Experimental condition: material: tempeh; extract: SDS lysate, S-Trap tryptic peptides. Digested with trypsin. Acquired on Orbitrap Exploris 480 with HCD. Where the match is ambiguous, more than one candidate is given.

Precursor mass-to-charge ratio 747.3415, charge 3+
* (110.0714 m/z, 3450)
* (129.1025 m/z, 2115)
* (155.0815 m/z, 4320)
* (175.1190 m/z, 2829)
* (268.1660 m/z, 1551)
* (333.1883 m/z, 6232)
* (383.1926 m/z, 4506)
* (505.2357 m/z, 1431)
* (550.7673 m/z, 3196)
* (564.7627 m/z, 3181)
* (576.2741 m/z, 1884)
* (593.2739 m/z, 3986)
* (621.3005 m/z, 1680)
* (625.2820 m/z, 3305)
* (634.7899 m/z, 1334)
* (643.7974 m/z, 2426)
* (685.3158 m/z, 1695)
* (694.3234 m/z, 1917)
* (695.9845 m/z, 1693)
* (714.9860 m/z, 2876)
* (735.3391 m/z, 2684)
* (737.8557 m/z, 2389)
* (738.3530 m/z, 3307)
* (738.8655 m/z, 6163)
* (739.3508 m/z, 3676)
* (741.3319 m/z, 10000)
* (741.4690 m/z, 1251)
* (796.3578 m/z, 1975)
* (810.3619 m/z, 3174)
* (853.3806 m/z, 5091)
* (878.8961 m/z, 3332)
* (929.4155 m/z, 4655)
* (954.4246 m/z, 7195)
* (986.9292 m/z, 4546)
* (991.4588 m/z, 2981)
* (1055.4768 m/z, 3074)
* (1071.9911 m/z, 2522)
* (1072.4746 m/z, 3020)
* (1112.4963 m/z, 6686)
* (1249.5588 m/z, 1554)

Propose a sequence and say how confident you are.
PGIDTHNQQHGTTGGYAGDTGR [near certain]

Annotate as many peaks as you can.
mz,ion
110.0714,immonium H
155.0815,b2
175.1190,y1
268.1660,b3
333.1883,y3
383.1926,b4
505.2357,y5
564.7627,b10++
576.2741,y6
593.2739,b11++
621.3005,b6
625.2820,y13++
634.7899,b12-H2O++
643.7974,b12++
685.3158,b13-H2O++
694.3234,b13++
695.9845,y20+++
714.9860,y21+++
735.3391,b7
741.3319,precursor-H2O+++
796.3578,y8
810.3619,y16++
853.3806,y9
878.8961,y17++
929.4155,y18++
954.4246,y10
986.9292,y19++
991.4588,b9
1055.4768,y11
1071.9911,y21++
1112.4963,y12
1249.5588,y13